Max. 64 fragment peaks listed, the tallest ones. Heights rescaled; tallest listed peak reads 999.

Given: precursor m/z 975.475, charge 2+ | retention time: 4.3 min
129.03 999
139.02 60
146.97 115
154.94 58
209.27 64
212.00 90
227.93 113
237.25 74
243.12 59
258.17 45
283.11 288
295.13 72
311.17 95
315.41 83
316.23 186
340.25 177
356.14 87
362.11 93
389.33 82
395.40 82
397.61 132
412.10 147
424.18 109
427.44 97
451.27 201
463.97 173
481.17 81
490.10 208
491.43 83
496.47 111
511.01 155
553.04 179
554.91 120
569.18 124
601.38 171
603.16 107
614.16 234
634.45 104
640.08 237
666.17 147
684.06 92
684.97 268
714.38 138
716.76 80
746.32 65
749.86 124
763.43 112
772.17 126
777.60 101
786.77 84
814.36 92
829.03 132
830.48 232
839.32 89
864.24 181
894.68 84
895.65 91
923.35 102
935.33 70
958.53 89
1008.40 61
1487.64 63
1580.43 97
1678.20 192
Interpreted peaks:
m/z 146.97: y1
m/z 389.33: y3
m/z 490.10: y4
m/z 864.24: y8
m/z 1008.40: y10
m/z 1580.43: y18
m/z 839.32: y19 2+
m/z 640.08: b8
m/z 666.17: b17 2+
m/z 129.03: y1-H2O
m/z 258.17: y2-H2O
Proposed peptide: GSKPGGVGTGSGGSSGTETLEK, firm
PTMs: none; Intensity explained: 26%; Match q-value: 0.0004; Observed mass: 1948.935 Da; Residues the ladder does not order: G1-K3, G5-G8, T9-G12, G13-S14, S15-T17, L20-E21

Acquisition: The proteins underwent trypsin digestion. The spectra were recorded on Orbitrap Fusion Lumos. The fragment scans are low resolution (about ±0.5 m/z).